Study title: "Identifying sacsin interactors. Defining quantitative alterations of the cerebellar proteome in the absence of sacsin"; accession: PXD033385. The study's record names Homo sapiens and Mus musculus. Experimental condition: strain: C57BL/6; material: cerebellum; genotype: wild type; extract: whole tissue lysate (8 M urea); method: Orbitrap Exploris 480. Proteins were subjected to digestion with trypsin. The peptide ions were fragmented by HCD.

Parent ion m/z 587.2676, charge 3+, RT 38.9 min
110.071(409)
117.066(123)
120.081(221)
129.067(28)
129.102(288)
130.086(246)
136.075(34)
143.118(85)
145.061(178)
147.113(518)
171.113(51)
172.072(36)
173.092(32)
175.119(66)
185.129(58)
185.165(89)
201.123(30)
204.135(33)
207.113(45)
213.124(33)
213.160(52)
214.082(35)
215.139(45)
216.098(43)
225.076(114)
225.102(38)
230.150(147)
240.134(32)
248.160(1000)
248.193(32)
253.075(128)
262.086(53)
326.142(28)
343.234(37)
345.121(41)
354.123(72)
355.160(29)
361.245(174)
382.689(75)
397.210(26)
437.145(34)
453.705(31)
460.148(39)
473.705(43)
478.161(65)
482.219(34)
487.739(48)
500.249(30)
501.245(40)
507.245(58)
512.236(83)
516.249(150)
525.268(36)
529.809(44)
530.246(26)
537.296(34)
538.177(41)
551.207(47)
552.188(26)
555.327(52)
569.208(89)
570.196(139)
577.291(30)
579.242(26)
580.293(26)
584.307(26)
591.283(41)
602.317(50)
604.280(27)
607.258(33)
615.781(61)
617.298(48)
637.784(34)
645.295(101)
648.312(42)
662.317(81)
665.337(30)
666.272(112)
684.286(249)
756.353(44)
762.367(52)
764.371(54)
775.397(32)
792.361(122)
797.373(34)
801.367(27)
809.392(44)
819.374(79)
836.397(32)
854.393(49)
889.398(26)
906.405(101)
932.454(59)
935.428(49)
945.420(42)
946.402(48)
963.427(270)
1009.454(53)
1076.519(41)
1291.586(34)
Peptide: GSSQREFNGLGDC(triox)LTK
How sure: fairly high
Calculated monoisotopic mass: 1758.7843 Da | Intensity explained: 60% | Precursor neutral mass: 1758.781 Da
Annotated peaks: 117.066 a2+, 120.081 F immonium, 129.102 y1-H2O+, 130.086 y1-NH3+, 143.118 int GL-CO, 145.061 b2+, 147.113 y1+, 171.113 int GL, 172.072 int NG, 214.082 b3-H2O+, 215.139 int LT, 216.098 int SQ, 230.150 y2-H2O+, 248.160 y2+, 343.234 y3-H2O+, 361.245 y3+, 453.705 b8++, 473.705 b9-NH3++, 482.219 b9++, 501.245 int SQRE, 512.236 y4+, 516.249 b5+, 530.246 b10-NH3++, 615.781 b12-H2O++, 617.298 a6+, 645.295 b6+, 666.272 y6-H2O+, 684.286 y6+, 764.371 a7+, 792.361 b7+, 797.373 y7+, 854.393 y8+, 906.405 b8+, 935.428 a9+, 945.420 b9-H2O+, 946.402 b9-NH3+, 963.427 b9+, 1076.519 b10+